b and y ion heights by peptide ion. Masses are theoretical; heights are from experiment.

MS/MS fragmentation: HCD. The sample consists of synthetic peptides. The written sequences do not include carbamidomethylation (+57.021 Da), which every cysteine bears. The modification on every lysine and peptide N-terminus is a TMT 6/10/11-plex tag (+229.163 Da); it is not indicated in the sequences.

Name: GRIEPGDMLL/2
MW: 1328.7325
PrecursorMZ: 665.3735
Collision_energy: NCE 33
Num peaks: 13
132.102 2 y1
245.186 6 y2
391.740 1 b5^2+
420.250 1 b6^2+
443.293 2 b2
477.764 100 b7^2+
543.284 37 b8^2+
599.826 45 b9^2+
645.328 7 y6
685.419 10 b4
954.521 8 b7
1085.561 7 b8
1198.645 1 b9

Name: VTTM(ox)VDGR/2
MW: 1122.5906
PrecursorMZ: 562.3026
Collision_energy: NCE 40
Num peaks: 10
175.119 8 y1
232.140 100 y2
329.239 15 b1
347.167 1 y3
430.286 6 b2
446.236 2 y4
531.334 7 b3
678.369 3 b4
795.367 1 y7
892.465 5 b6

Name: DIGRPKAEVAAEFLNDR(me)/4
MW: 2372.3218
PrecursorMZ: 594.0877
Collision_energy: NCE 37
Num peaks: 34
189.135 73 y1
266.148 3 y4^2+
304.162 9 y2
336.206 22 b4^2+
339.682 3 y5^2+
345.197 22 b1
399.589 2 b7^3+
418.204 40 y3
442.603 46 b8^3+
458.281 5 b2
475.626 16 b9^3+
499.305 37 b10^3+
515.303 6 b3
522.984 32 b11^3+
531.289 47 y4
565.998 100 b12^3+
615.021 41 b13^3+
652.715 9 b14^3+
663.401 13 b8^2+
671.404 4 b4
677.051 25 y16^3+
678.357 49 y5
690.730 8 b15^3+
712.935 14 b9^2+
729.072 28 b16^3+
748.453 29 b10^2+
783.972 20 b11^2+
807.400 22 y6
848.493 47 b12^2+
851.970 13 y13^2+
878.437 18 y7
922.028 15 b13^2+
949.474 12 y8
1048.542 7 y9

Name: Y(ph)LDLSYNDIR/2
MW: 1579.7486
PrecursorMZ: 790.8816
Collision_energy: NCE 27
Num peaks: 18
175.119 14 y1
288.203 100 y2
403.230 2 y3
473.200 5 b1
517.273 2 y4
586.284 2 b2
680.336 2 y5
701.311 24 b3
767.368 4 y6
814.395 6 b4
880.452 16 y7
901.427 3 b5
995.479 1 y8
1064.490 1 b6
1108.563 2 y9
1178.533 1 b7
1293.560 27 b8
1406.644 2 b9

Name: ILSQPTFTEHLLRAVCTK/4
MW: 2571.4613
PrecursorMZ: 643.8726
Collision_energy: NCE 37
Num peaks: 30
319.181 3 y3^2+
343.254 57 b1
376.276 54 y1
442.934 21 y9^3+
456.338 52 b2
477.323 12 y2
482.284 9 y6^2+
519.631 7 y11^3+
538.826 30 y7^2+
543.370 56 b3
568.654 9 y12^3+
589.344 4 b13^3+
595.368 55 y8^2+
602.336 7 y13^3+
634.687 13 y14^3+
637.354 24 y3
663.898 82 y9^2+
671.429 100 b4
692.377 5 b10^2+
728.419 51 y10^2+
736.422 12 y4
778.943 93 y11^2+
805.461 17 b12^2+
807.460 22 y5
852.477 97 y12^2+
869.529 24 b6
903.001 34 y13^2+
951.527 47 y14^2+
1016.598 7 b7
1246.688 6 b9

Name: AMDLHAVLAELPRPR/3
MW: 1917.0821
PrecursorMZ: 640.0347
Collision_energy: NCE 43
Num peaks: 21
175.119 10 y1
272.172 11 y2
301.207 5 b1
319.708 2 y5^2+
399.212 69 b5^2+
432.248 4 b2
434.731 39 b6^2+
476.290 3 y8^2+
484.265 13 b7^2+
525.326 12 y4
547.275 100 b3
561.343 6 y10^2+
638.410 8 y5
660.359 95 b4
686.415 4 y12^2+
767.452 4 y6
797.418 5 b5
838.489 7 y7
951.573 11 y8
1050.642 6 y9
1121.679 17 y10

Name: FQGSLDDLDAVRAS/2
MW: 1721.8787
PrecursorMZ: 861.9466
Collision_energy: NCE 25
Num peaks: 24
333.188 7 y3
377.239 26 b1
432.257 4 y4
503.294 100 y5
505.297 22 b2
562.319 6 b3
618.321 4 y6
649.351 8 b4
731.405 68 y7
762.435 7 b5
773.907 31 b12^2+
809.425 24 b13^2+
846.432 45 y8
877.462 42 b6
961.458 3 y9
992.489 46 b7
1074.543 2 y10
1105.573 4 b8
1161.575 2 y11
1218.596 7 y12
1220.600 31 b9
1291.637 3 b10
1346.655 3 y13
1390.705 2 b11

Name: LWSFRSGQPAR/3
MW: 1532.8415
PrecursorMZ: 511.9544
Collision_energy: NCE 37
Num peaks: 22
172.108 3 y3^2+
175.119 58 y1
246.156 2 y2
343.209 29 y3
343.254 24 b1
386.215 2 y7^2+
459.749 5 y8^2+
460.271 12 b5^2+
471.267 4 y4
503.265 8 y9^2+
503.787 4 b6^2+
528.289 22 y5
529.334 19 b2
532.298 16 b7^2+
596.327 100 b8^2+
615.321 48 y6
616.366 36 b3
644.854 16 b9^2+
680.372 26 b10^2+
763.434 8 b4
1063.589 1 b7
1191.647 2 b8

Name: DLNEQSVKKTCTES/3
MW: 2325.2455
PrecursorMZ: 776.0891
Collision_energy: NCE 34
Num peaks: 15
345.197 100 b1
458.281 29 b2
572.324 29 b3
656.371 14 y7^2+
686.895 29 b8^2+
701.367 43 b4
705.905 14 y8^2+
749.421 29 y9^2+
813.450 43 y10^2+
829.425 29 b5
916.457 29 b6
934.993 14 y12^2+
954.476 29 y6
991.535 29 y13^2+
1015.526 14 b7

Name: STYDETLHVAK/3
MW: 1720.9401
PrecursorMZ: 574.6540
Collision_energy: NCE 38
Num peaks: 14
317.202 5 b1
342.224 23 y4^2+
376.276 32 y1
418.250 9 b2
447.313 100 y2
546.381 66 y3
581.313 8 b3
588.790 5 b8^2+
683.440 17 y4
696.340 26 b4
796.524 3 y5
825.383 21 b5
926.430 33 b6
1039.515 20 b7

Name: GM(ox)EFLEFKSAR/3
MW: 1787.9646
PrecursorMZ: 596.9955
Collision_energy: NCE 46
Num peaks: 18
175.119 100 y1
246.156 13 y2
287.192 27 b1
333.188 15 y3
419.261 30 y5^2+
434.227 10 b2
483.782 6 y6^2+
540.324 4 y7^2+
563.270 19 b3
613.858 12 y8^2+
678.380 16 y9^2+
690.446 5 y4
710.338 5 b4
837.514 14 y5
952.465 4 b6
966.557 17 y6
1079.641 13 y7
1226.709 6 y8

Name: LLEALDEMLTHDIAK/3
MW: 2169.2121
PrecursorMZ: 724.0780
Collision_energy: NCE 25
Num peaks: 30
343.254 9 b1
376.276 25 y1
406.745 72 y5^2+
447.313 59 y2
456.338 4 b2
457.269 46 y6^2+
513.811 16 y7^2+
560.397 50 y3
579.331 21 y8^2+
585.381 7 b3
643.852 43 y9^2+
656.418 6 b4
675.424 72 y4
701.366 4 y10^2+
748.405 30 b11^2+
757.908 6 y11^2+
769.502 10 b5
793.427 13 y12^2+
805.919 100 b12^2+
812.483 41 y5
857.948 5 y13^2+
862.461 66 b13^2+
884.529 29 b6
897.979 27 b14^2+
913.530 30 y6
1013.572 34 b7
1026.615 5 y7
1144.612 21 b8
1257.696 18 b9
1358.744 23 b10

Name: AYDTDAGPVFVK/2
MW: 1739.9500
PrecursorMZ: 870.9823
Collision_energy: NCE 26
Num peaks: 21
301.207 30 b1
376.276 61 y1
464.271 19 b2
475.344 31 y2
579.298 91 b3
622.413 36 y3
680.345 10 b4
795.372 100 b5
818.534 30 y5
866.409 34 b6
875.555 37 y6
923.431 33 b7
946.592 86 y7
1020.484 2 b8
1061.619 10 y8
1119.552 27 b9
1162.667 59 y9
1266.620 23 b10
1277.694 15 y10
1365.689 28 b11
1440.757 19 y11